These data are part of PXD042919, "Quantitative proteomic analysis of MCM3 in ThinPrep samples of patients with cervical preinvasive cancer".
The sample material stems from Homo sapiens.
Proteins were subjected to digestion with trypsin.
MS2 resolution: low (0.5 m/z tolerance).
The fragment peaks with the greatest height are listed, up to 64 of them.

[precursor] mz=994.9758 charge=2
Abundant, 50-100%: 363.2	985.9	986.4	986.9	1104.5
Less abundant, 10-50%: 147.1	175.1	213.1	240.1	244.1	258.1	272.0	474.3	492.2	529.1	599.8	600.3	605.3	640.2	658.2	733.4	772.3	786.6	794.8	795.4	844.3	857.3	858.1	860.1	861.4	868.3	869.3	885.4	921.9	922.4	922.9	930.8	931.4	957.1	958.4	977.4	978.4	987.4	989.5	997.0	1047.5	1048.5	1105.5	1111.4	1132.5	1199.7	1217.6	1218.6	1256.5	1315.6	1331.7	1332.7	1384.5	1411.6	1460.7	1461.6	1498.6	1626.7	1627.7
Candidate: (pyro)-QC(cam)EKENLGWQKLESEK [0.99]
PTMs: cyclisation to pyroglutamate on the N-terminus and carbamidomethylation on C2
Calculated mass: 1987.9309 Da
Precursor mass error: +3.1 ppm
Bonds covered: 13 of 15
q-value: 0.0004
Taxon: Homo sapiens
Measured neutral mass: 1987.937 Da
Peaks accounted for: y1 147.1, y3 363.2, y4 492.2, y5 605.3, y6 733.4, y7 861.4, y8 1047.5, y9 1104.5, y10 1217.6, y11 1331.7, y12 1460.7, y13++ 794.8, b2 272.0, b4 529.1, b5 658.2, b6 772.3, b7 885.4, b10 1256.5, b11 1384.5, b13 1626.7, b15++ 921.9, y2-H2O 258.1, y4-H2O 474.3, y7-NH3 844.3, y10-H2O 1199.7, y10-H2O++ 600.3, b5-H2O 640.2, b7-NH3 868.3, b9-NH3 1111.4, a2 244.1, a7 857.3, p-H2O++ 986.4, y8 isotope 1048.5, y9 isotope 1105.5, y10 isotope 1218.6, y11 isotope 1332.7, y12 isotope 1461.6, b13 isotope 1627.7